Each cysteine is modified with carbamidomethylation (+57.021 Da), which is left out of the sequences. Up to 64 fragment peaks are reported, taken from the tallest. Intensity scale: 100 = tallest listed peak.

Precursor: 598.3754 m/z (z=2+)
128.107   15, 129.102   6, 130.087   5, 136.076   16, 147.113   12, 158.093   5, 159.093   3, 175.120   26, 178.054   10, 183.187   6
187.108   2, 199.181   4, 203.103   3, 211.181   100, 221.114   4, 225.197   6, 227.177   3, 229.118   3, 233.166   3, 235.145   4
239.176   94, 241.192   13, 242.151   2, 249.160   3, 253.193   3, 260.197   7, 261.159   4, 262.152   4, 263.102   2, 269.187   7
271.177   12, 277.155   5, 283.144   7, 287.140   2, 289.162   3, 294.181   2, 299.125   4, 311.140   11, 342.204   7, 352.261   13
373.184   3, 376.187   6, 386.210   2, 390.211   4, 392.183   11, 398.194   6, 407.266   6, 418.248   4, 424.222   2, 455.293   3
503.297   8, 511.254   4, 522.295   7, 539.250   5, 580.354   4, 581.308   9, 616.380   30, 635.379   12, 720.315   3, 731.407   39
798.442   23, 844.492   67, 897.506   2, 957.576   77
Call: [Delta:H(2)C(2)]-VLIIDILQSR
Estimated probability: 80%
Observed mass: 1194.736 Da
Explained peaks:
- 175.12: y1
- 262.15: y2
- 390.21: y3
- 503.30: y4
- 616.38: y5
- 731.41: y6
- 844.49: y7
- 957.58: y8
- 239.18: b2
- 352.26: b3
- 158.09: y1-NH3
- 373.18: y3-NH3
- 211.18: a2
- 199.18: int(LI-CO)
- 227.18: int(LI)
- 229.12: int(ID)
- 242.15: int(LQ)
- 342.20: int(IID)

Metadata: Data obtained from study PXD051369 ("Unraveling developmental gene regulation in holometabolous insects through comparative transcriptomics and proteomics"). The sample was sourced from Bombyx mori. Experimental condition: material: whole animal; time: pupa, day 3 post-pupation; stage: pupa. The protease here was trypsin. The spectra come from Orbitrap Exploris 480, and fragmentation was by HCD.